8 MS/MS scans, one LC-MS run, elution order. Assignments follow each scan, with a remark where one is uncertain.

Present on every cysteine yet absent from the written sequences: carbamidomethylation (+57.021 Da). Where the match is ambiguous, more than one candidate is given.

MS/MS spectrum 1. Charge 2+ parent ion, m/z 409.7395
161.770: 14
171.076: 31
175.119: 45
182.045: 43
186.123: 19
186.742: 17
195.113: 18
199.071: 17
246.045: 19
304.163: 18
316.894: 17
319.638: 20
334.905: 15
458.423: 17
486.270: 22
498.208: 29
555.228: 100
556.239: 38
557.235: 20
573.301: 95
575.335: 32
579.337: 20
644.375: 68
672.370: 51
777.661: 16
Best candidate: SRLESVK
Conf.: leaning, 80%
Annotated peaks: 486.270 b4+; 573.301 b5+; 575.335 y5+; 644.375 a6+; 672.370 b6+

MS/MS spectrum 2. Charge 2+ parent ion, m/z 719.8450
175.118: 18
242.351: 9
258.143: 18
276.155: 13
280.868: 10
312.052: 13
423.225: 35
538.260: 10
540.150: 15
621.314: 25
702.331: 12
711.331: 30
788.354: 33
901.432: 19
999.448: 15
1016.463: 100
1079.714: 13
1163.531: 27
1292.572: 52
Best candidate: RSGQTEEIDFEK
Conf.: fairly confident, 90%
Annotated peaks: 258.143 y2-H2O+; 276.155 y2+; 423.225 y3+; 711.331 p-NH3++; 788.354 b7+; 901.432 b8+; 999.448 b9-NH3+; 1016.463 b9+; 1163.531 b10+; 1292.572 b11+

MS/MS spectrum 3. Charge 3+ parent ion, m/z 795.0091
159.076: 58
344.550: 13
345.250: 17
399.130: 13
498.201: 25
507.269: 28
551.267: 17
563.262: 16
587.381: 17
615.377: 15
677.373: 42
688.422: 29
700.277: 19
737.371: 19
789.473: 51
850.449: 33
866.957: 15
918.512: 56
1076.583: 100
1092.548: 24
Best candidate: no reliable match

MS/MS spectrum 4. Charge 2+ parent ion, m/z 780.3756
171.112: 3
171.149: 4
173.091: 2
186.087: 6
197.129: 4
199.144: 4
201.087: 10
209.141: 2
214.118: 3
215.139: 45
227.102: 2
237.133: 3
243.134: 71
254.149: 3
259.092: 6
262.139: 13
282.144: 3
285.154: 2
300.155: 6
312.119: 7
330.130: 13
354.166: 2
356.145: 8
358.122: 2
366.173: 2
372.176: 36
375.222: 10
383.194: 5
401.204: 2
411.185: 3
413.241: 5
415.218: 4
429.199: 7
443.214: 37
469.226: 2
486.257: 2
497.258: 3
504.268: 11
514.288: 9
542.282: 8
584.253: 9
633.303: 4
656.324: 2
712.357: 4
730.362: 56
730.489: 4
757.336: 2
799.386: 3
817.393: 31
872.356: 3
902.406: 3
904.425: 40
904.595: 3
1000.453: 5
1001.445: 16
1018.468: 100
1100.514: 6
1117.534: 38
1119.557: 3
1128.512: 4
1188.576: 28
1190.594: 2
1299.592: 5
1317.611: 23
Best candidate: LEEAVNSSPEELDK
Conf.: confident, 99%
Annotated peaks: 171.112 internal-AV; 173.091 internal-EA-CO; 201.087 internal-EA; 214.118 internal-VN; 215.139 a2+; 227.102 internal-PE; 243.134 b2+; 259.092 internal-EE; 262.139 y2+; 282.144 internal-EAV-H2O; 285.154 internal-AVN; 300.155 internal-EAV; 312.119 internal-EEA-H2O; 330.130 internal-EEA; 354.166 b3-H2O+; 356.145 internal-PEE; 372.176 b3+; 375.222 y3+; 415.218 a4+; 429.199 internal-EEAV; 443.214 b4+; 469.226 internal-PEEL; 486.257 y4-H2O+; 504.268 y4+; 514.288 a5+; 542.282 b5+; 584.253 internal-PEELD; 633.303 y5+; 656.324 b6+; 712.357 y6-H2O+; 730.362 y6+; 799.386 y7-H2O+; 817.393 y7+; 904.425 y8+; 1000.453 y9-H2O+; 1001.445 y9-NH3+; 1018.468 y9+; 1100.514 y10-NH3+; 1117.534 y10+; 1188.576 y11+; 1317.611 y12+

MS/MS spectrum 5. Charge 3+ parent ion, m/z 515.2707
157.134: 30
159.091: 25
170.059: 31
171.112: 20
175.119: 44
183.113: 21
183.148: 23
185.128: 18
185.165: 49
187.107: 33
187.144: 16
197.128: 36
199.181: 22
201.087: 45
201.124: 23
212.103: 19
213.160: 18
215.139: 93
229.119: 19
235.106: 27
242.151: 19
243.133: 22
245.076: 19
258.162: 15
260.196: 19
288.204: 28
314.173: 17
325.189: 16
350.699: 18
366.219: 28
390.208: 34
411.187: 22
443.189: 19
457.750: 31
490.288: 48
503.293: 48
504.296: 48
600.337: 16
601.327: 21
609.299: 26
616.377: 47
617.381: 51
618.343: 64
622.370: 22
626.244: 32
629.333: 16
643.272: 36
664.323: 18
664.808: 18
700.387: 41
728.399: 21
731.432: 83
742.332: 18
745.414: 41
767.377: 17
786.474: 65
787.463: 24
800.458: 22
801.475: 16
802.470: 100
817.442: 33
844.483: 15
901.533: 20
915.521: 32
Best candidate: NAQEAEVALQTLEK
Conf.: fairly confident, 90%
Annotated peaks: 366.219 y6++; 443.189 b4+; 490.288 y4+; 600.337 y5-H2O+; 601.327 y5-NH3+; 618.343 y5+; 626.244 b6-NH3+; 643.272 b6+; 731.432 y6+; 742.332 b7+; 802.470 y7+; 901.533 y8+

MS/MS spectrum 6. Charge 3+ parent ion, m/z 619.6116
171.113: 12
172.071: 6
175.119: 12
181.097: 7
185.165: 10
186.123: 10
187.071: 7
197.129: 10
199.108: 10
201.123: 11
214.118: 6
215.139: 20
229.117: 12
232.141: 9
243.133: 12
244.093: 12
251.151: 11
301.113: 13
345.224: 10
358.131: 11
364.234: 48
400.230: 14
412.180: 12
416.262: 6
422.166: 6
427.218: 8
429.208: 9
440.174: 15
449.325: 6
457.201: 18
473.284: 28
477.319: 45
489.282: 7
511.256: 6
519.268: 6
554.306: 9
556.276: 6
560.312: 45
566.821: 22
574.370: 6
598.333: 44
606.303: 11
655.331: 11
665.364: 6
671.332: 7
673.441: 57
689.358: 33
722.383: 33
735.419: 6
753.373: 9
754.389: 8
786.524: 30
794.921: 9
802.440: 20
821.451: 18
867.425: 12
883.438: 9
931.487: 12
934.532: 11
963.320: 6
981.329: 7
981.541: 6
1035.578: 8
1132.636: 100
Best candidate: unidentified
Some peaks fit a peptide that may have been co-isolated: GNPTVEVEVELESGALGR, 3+, precursor 619.32. Ions: 172.071 b2+; 175.119 y1+; 232.141 y2+; 345.224 y3+; 416.262 y4+; 473.284 y5+; 560.312 y6+; 689.358 y7+; 802.440 y8+; 931.487 y9+

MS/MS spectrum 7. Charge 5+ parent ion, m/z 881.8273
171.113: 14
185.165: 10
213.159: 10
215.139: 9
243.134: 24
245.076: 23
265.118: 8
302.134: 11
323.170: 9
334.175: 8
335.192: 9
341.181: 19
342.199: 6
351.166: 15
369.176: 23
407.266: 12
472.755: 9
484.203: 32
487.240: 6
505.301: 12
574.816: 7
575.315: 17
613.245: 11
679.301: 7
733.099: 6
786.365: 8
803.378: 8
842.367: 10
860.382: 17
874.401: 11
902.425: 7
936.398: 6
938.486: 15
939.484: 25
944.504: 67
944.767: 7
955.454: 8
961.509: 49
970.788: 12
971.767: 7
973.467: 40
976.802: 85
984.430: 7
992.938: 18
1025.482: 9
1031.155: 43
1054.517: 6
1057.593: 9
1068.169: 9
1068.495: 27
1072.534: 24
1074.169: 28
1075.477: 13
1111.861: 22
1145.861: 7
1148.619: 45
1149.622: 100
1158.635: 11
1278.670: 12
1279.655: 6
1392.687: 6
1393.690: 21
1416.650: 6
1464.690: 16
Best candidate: VAYFESYLVIEYPNEEEEEKFEKDEHTIPLNDGISTK
Conf.: fairly confident, 90%
Annotated peaks: 171.113 b2+; 334.175 b3+; 335.192 y3+; 472.755 y9++; 505.301 y5+; 842.367 b7-H2O+; 860.382 b7+; 944.504 y9+; 955.454 b8-H2O+; 973.467 b8+; 976.802 y25+++; 1031.155 y26+++; 1054.517 b9-H2O+; 1057.593 y10+; 1072.534 b9+; 1074.169 y27+++; 1111.861 y28+++; 1158.635 y11+; 1278.670 y12-NH3+; 1464.690 y25++

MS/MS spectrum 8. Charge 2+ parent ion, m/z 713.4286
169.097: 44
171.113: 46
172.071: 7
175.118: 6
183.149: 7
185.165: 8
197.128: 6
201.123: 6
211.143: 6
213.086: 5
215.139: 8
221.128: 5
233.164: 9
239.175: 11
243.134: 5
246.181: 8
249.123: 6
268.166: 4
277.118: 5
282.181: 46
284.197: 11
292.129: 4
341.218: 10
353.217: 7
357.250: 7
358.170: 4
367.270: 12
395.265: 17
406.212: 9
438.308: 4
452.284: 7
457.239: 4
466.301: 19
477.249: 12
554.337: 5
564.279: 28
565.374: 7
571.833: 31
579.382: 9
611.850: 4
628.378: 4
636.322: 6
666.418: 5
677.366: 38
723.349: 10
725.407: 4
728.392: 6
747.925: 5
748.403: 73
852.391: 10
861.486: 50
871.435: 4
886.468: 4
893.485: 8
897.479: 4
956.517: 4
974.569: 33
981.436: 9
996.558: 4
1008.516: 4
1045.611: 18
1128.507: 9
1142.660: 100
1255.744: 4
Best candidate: VAIPALLALSACVK
Conf.: confident, 99%
Annotated peaks: 169.097 internal-PA; 171.113 b2+; 183.149 internal-IP-CO; 201.123 internal-LS; 211.143 internal-IP; 246.181 y2+; 282.181 internal-AIP; 284.197 b3+; 353.217 internal-AIPA; 395.265 internal-IPAL; 406.212 y3+; 452.284 b5+; 466.301 internal-PALLA; 477.249 y4+; 564.279 y5+; 565.374 b6+; 571.833 y11++; 579.382 internal-PALLAL; 628.378 y12++; 677.366 y6+; 748.403 y7+; 861.486 y8+; 974.569 y9+; 1045.611 y10+; 1142.660 y11+; 1255.744 y12+

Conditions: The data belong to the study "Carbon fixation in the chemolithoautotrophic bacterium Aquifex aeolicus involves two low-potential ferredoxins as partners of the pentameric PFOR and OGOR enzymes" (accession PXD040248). Organism(s): Aquifex aeolicus. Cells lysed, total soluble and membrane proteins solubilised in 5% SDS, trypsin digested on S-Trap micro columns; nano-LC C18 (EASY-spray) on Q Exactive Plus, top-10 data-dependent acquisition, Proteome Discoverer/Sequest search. Conditions of this sample: strain: VF5; material: cells; medium: SME mineral medium with thiosulfate under H2/CO2; time: late exponential phase; extract: total protein extract (5% SDS), S-Trap digestion. Protease: trypsin. MS/MS fragmentation: HCD.